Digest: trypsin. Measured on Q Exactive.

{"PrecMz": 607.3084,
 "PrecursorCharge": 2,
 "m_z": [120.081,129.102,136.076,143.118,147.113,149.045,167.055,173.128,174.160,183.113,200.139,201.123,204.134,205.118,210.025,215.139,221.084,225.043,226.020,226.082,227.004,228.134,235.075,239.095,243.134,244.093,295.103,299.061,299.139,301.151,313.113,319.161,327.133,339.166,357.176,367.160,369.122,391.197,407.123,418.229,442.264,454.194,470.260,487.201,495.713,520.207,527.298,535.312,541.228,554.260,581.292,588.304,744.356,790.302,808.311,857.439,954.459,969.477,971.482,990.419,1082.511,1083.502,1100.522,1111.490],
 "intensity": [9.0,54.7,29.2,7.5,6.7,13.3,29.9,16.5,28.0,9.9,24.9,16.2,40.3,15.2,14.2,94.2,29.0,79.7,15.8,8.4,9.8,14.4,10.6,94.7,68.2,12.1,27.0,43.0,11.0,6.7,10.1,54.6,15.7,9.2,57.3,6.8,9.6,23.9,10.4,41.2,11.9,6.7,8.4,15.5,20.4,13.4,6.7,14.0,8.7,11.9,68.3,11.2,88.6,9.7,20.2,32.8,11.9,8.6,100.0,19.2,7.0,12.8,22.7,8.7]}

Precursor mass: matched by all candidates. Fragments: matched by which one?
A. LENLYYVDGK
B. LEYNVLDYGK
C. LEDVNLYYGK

Selected: A, LENLYYVDGK. Number of matched b and y ions: 12 for A, 5 for B and 5 for C.

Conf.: secure
Peak annotations: 129.102 (y1-H2O), 136.076 (Imm-Y), 147.113 (y1), 200.139 (NL-CO internal), 204.134 (y2), 215.139 (a2), 226.082 (EN-H2O internal), 228.134 (NL internal), 243.134 (b2), 244.093 (EN internal), 299.139 (YY-CO internal), 301.151 (y3-H2O), 319.161 (y3), 327.133 (YY internal), 339.166 (b3-H2O), 357.176 (b3), 391.197 (NLY internal), 418.229 (y4), 442.264 (a4), 470.260 (b4), 541.228 (YYVD internal), 554.260 (NLYY internal), 581.292 (y5), 744.356 (y6), 857.439 (y7), 954.459 (y8-NH3), 971.482 (y8), 1082.511 (y9-H2O), 1083.502 (y9-NH3), 1100.522 (y9)